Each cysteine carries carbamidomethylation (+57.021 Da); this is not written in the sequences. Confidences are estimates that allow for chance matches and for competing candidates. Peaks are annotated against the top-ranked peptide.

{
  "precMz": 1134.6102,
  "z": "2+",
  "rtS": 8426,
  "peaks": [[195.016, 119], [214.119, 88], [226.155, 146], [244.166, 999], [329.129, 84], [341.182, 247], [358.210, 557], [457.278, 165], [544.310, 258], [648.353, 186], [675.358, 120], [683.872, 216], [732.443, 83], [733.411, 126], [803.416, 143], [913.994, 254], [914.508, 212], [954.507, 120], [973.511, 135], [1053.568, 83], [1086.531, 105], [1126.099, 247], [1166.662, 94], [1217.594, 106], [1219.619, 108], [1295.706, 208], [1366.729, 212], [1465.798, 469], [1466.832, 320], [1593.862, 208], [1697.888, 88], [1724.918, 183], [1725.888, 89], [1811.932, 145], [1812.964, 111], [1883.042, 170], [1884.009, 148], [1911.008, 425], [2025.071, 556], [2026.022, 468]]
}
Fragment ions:
244.166 y2 +PK
358.210 y3 +N
457.278 y4 +V
544.310 y5 +S
675.358 y6 +M
803.416 y7 +Q
973.511 y9 +AV
913.994 y17(2+)
214.119 b3 +AAA
954.507 b10
1053.568 b11 +V
1166.662 b12 +L
1295.706 b13 +E
648.353 b13(2+)
1366.729 b14 +A
683.872 b14(2+)
1465.798 b15 +V
733.411 b15(2+)
1593.862 b16 +Q
1724.918 b17 +M
1811.932 b18 +S
1911.008 b19 +V
2025.071 b20 +N
226.155 y2-H2O
341.182 y3-NH3
1126.099 parent-NH3(2+)
Candidates:
#1 AAAIDLAGRDVLEAVQMSVNPK [firm, 99%]
PTMs: none; Molecular formula: C97H166N28O32S; Precursor error: +5.1 ppm; Matched intensity: 75%; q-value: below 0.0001; From protein: Flotillin-like protein FloA (floA, Q99TS3); Taxon: Staphylococcus aureus; Precursor neutral mass: 2267.206 Da; Order not fixed by the main ion series: I4-D5, L6-D10, P21-K22

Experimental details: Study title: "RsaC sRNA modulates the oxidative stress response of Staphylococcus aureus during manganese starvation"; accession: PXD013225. The sample was taken from Staphylococcus aureus. Cytoplasmic protein extracts from cells grown 6 h, trypsin digestion, label-free spectral count nanoLC-MS/MS (TripleTOF 5600 or Q Exactive), in triplicate. The sample: material: cytoplasmic proteins; method: label-free nanoLC-MS/MS. Digestion of the proteins employed trypsin.